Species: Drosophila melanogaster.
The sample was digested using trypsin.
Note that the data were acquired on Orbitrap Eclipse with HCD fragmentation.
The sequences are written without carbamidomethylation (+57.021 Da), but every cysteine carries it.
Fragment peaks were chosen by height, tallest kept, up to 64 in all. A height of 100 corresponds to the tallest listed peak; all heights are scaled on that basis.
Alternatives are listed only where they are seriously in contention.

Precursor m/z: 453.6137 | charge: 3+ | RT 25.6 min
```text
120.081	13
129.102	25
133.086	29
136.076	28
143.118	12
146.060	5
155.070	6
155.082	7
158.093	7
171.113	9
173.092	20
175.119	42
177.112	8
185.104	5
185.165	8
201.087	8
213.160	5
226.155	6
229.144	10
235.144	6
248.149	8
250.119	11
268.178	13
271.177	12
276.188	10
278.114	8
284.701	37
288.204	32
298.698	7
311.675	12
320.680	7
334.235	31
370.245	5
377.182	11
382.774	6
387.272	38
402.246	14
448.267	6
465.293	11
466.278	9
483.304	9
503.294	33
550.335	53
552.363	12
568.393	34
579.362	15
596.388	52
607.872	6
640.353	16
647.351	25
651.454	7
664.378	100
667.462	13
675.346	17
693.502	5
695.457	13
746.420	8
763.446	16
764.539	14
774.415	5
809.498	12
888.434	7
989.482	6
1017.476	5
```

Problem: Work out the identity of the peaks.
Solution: 175.12 is y1 +R, 288.20 is y2 +L, 387.27 is y3 +V, 550.34 is y4 +Y, 664.38 is y5 +N, 763.45 is y6 +V, 483.30 is b4, 596.39 is b5 +L, 298.70 is b5^2, 695.46 is b6 +V, 809.50 is b7 +N, 158.09 is y1-NH3, 271.18 is y2-NH3, 370.25 is y3-NH3, 647.35 is y5-NH3, 746.42 is y6-NH3, 268.18 is b2-NH3, 465.29 is b4-H2O, 466.28 is b4-NH3, 579.36 is b5-NH3, 568.39 is a5, 667.46 is a6, 185.17 is int(LV-CO), 213.16 is int(LV), 250.12 is int(NY-CO), 278.11 is int(NY), 377.18 is int(VNY), 136.08 is imm. Y

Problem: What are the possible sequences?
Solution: KRPTLVNYVLR
Confidence: very high
Lower-ranked matches: none close

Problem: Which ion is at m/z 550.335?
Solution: The peak at m/z 550.335 belongs to y4, i.e. the last 4 residues (YVLR), charge 1+.

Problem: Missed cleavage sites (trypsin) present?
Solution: 1 (after K1).

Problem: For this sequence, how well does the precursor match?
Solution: The calculated m/z equals 453.6137; accordingly, the error equals -0.1 ppm.